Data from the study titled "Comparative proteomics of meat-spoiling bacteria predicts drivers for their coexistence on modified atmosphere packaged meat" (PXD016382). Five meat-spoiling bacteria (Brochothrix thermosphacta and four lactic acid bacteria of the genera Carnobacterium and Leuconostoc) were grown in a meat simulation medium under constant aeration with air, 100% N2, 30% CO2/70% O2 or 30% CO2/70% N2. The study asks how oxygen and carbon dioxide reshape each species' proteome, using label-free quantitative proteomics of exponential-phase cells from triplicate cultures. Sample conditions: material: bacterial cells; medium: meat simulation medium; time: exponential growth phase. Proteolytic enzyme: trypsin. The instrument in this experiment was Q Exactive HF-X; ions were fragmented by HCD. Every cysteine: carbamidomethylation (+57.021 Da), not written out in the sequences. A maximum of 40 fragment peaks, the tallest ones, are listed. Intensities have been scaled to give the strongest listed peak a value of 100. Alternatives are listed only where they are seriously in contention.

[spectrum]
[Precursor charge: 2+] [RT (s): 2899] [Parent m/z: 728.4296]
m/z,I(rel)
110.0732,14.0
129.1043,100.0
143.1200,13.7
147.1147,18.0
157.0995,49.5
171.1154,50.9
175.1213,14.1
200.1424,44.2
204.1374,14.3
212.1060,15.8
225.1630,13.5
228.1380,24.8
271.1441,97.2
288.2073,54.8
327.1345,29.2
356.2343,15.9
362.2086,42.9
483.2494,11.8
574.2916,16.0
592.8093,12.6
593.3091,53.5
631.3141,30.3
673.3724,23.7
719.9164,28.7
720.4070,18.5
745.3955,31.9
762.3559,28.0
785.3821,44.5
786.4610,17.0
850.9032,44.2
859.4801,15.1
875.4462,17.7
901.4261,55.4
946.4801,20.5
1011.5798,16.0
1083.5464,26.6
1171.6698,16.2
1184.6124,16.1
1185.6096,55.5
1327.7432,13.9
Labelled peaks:
* 175.1213 = y1
* 673.3724 = y6
* 786.4610 = y7
* 1327.7432 = y13
* 719.9164 = precursor-NH3++
Proposed sequence: KGVGSQLIAEALNR, 0.90
Molecular formula: C62H110N20O20; Backbone bonds with an ion: 4 of 13; Protein's organism: Brochothrix thermosphacta; Measured neutral mass: 1454.845 Da; Residues the ladder does not order: G2-L7, A9-N13